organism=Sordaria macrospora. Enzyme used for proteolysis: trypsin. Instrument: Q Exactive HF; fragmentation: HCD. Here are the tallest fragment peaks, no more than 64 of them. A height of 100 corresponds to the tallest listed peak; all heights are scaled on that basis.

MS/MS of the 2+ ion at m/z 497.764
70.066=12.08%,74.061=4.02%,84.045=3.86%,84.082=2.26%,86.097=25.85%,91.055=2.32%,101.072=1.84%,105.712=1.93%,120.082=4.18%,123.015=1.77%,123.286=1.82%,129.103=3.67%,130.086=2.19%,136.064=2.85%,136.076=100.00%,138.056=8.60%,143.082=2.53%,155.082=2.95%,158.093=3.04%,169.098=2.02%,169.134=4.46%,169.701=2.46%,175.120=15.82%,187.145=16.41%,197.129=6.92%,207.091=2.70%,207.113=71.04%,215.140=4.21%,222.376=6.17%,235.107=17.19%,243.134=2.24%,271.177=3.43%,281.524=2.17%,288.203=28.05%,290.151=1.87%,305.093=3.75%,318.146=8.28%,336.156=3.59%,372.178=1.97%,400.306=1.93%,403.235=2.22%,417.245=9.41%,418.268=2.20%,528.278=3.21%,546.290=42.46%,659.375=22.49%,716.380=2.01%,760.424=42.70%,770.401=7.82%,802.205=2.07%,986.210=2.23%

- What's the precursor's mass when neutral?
  With 1.00728 as the proton mass, (m/z − 1.00728) × 2 = 993.513 Da.

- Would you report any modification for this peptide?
  No reportable modification.

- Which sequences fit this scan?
  AYTIEEIR
Confidence: 99%
Competing matches: none close

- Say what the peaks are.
  136.076 [imm Y] | 207.113 [a2] | 760.424 [y6] | 546.290 [y4] | 288.203 [y2] | 86.097 [imm L/I] | 659.375 [y5] | 235.107 [b2] | 187.145 [internal TI-CO] | 175.120 [y1] | 417.245 [y3] | 318.146 [b3-H2O] | 197.129 [internal TI-H2O] | 215.140 [internal TI] | 74.061 [imm T] | 84.045 [imm E-H2O] | 336.156 [b3] | 271.177 [y2-NH3] | 528.278 [y4-H2O] | 158.093 [y1-NH3] | 243.134 [internal IE] | 372.178 [internal IEE]

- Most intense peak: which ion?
  m/z 136.076 is imm Y: the immonium ion of tyrosine.

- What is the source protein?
  Glutathione S-transferase (SMACR_01241, A0A8S8ZHI3), residues 211 to 218.